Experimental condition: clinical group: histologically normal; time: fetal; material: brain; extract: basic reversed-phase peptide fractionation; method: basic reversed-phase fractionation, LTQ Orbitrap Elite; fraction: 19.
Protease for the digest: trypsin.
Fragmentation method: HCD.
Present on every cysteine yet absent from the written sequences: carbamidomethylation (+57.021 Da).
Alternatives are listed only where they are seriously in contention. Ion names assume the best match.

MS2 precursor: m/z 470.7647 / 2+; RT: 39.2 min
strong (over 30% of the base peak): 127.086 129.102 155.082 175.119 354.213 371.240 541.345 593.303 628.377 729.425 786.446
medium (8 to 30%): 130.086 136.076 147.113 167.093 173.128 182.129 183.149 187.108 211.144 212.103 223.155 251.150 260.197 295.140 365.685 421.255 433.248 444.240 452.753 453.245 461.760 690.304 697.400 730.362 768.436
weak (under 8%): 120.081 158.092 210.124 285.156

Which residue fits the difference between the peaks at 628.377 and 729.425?
The spacing comes out at 101.048. That corresponds to threonine (T), residue mass 101.048.

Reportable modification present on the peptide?
No, there is none to report.

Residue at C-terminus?
The residue is arginine (R).

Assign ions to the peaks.
175.12  y1
371.24  y3
541.35  y5
628.38  y6
729.43  y7
786.45  y8
155.08  b2
212.10  b3
158.09  y1-NH3
354.21  y3-NH3
768.44  y8-H2O
433.25  y9-H2O 2+
295.14  b4-H2O
127.09  a2
461.76  precursor-H2O 2+
183.15  internal IP-CO
211.14  internal IP

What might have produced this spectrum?
GPGTSGIPVR
P(correct): 99%
Alternatives: none found

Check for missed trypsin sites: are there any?
Count: 0.

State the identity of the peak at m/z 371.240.
m/z 371.240 is identified as y3, representing the last 3 residues (PVR), charge 1+.